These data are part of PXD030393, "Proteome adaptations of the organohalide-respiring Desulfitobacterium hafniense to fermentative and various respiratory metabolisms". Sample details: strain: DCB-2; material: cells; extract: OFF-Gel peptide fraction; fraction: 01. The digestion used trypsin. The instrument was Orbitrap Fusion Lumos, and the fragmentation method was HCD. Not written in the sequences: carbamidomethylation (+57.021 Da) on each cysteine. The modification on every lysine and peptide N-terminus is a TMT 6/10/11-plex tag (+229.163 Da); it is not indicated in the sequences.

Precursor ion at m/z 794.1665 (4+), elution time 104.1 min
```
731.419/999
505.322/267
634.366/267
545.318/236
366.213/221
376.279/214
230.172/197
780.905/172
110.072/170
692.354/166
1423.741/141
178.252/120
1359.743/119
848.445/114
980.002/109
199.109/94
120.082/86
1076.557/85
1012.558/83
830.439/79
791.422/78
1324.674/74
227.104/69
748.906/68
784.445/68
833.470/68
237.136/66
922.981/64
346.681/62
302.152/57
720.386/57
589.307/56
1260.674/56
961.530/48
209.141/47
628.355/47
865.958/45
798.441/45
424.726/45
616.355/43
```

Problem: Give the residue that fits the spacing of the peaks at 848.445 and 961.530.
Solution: Gap 113.085: leucine or isoleucine (L/I), residue mass 113.084.

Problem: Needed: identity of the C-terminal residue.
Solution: K = lysine.

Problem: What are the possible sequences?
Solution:
1. TVDM(+15.99)VGLDTFVHVANNVGDNVPEEK (99%)

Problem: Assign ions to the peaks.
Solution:
ion	m/z
imm. H	110.072
imm. F	120.082
internal PE-CO	199.109
internal VH-CO	209.141
internal PE	227.104
tag ion	230.172
internal VH	237.136
y4^2+	366.213
y1	376.279
y2	505.322
b3	545.318
y3-H2O	616.355
b4-CH4SO	628.355
y3	634.366
b4	692.354
y4	731.419
b12^2+	780.905
b6-CH4SO	784.445
b5	791.422
b13^2+	830.439
b6	848.445
b14^2+	865.958
b15^2+	922.981
b7	961.530
b16^2+	980.002
b8-CH4SO	1012.558
b8	1076.557
b10-CH4SO	1260.674
b10	1324.674
b11-CH4SO	1359.743
b11	1423.741

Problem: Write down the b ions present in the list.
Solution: b3, b4, b5, b6, b7, b8, b10, b11, b12, b13, b14, b15 and b16.

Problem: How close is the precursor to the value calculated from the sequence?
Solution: The theoretical m/z is 794.1602, which gives an error of +8.0 ppm.